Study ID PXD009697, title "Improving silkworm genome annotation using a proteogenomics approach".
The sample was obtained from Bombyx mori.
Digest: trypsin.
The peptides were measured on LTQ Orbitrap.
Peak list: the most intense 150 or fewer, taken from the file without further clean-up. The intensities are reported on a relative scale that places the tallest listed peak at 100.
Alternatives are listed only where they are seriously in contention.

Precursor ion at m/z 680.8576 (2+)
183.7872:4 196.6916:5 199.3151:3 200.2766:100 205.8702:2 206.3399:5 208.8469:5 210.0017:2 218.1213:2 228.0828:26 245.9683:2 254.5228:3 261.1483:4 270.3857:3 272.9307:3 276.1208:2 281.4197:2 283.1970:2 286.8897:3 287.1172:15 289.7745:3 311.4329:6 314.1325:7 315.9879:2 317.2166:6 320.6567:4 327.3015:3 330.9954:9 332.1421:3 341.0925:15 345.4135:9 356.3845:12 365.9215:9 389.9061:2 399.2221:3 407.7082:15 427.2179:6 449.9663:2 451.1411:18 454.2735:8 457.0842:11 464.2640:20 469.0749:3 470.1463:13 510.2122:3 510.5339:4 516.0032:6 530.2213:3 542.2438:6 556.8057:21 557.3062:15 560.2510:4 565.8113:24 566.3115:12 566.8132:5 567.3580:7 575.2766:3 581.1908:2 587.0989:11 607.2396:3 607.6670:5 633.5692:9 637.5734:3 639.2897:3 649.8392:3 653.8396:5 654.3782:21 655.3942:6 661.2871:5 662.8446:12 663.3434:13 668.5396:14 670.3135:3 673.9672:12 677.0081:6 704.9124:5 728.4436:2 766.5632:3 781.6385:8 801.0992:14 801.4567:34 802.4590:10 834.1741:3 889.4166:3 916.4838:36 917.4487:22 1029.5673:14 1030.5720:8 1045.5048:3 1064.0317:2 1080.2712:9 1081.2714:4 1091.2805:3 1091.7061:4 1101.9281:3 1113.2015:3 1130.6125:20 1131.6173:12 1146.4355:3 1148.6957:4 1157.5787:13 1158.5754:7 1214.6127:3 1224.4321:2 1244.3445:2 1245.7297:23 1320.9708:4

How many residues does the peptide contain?
Residues: 12.

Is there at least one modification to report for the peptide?
Yes. Modification entry: deamidation on Q2.

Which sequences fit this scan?
TQ(+0.98)TLDFSLHIGK - 98%

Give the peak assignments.
317.2166	y3
454.2735	y4
567.3580	y5
801.4567	y7
916.4838	y8
1029.5673	y9
1130.6125	y10
565.8113	y10^2+
332.1421	b3
560.2510	b5
1157.5787	b10
556.8057	y10-H2O^2+
314.1325	b3-H2O
427.2179	b4-H2O
542.2438	b5-H2O
889.4166	b8-H2O
557.3062	y10-H2O^2+ M+1
566.3115	y10^2+ M+1
566.8132	y10^2+ M+2
802.4590	y7 M+1
1030.5720	y9 M+1
1131.6173	y10 M+1
1158.5754	b10 M+1